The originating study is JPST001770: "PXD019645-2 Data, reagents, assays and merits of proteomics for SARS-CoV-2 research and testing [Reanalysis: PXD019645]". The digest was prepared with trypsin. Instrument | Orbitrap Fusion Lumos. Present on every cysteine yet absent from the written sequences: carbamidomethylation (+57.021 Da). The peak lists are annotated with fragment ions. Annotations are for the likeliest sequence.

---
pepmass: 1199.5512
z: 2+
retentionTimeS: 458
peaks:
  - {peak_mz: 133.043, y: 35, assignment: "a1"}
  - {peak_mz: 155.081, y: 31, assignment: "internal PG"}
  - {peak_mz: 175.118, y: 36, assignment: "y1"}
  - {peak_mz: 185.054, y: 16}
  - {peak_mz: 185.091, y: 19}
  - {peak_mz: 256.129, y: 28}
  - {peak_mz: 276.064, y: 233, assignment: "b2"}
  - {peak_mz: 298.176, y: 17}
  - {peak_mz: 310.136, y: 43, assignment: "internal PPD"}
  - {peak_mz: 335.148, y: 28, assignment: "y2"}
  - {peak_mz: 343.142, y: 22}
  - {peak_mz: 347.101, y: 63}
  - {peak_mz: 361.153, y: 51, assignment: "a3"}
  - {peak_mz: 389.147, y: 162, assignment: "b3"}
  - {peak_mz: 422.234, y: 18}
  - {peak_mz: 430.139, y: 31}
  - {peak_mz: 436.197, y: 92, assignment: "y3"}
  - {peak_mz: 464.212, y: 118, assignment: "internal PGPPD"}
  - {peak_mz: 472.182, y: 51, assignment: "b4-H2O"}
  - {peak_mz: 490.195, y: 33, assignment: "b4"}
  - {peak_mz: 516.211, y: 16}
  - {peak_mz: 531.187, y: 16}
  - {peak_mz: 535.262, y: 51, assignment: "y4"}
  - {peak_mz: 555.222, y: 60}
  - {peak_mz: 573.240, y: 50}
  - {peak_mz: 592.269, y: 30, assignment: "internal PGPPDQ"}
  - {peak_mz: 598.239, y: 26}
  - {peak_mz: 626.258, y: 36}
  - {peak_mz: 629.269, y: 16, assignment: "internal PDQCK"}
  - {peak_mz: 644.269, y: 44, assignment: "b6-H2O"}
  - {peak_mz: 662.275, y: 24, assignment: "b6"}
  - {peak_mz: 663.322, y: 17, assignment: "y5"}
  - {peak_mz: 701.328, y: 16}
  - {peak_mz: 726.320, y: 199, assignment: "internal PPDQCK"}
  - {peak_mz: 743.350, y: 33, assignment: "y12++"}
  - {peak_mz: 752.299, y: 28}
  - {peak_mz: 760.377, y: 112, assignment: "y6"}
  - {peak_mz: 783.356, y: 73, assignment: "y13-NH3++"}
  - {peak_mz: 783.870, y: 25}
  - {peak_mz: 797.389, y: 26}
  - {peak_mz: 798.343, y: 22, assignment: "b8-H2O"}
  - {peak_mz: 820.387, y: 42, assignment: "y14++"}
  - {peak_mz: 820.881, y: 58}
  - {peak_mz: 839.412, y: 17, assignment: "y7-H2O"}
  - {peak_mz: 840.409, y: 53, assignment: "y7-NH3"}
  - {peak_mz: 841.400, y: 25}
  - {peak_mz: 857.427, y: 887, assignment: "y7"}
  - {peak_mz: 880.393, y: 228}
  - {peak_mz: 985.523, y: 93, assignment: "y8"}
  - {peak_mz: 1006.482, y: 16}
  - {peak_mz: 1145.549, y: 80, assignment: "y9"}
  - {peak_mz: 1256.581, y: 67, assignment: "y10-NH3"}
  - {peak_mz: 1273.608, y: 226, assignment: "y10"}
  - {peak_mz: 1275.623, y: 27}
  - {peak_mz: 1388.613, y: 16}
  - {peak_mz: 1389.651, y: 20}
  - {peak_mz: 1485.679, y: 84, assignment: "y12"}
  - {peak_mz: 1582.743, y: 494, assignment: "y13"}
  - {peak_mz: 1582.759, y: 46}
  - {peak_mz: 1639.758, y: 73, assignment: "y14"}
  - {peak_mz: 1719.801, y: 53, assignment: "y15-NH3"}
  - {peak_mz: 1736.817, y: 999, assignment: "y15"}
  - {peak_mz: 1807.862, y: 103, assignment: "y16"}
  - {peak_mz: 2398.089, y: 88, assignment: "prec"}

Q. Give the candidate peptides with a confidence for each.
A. {"CDITTAPGPPDQCKPPQVTCR": "99%"}

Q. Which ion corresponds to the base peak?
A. m/z 1736.817 is y15: the last 15 residues (PGPPDQCKPPQVTCR), charge 1+.

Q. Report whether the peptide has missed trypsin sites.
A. No, none.

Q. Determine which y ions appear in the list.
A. y1, y2, y3, y4, y5, y6, y7, y8, y9, y10, y12, y13, y14, y15 and y16.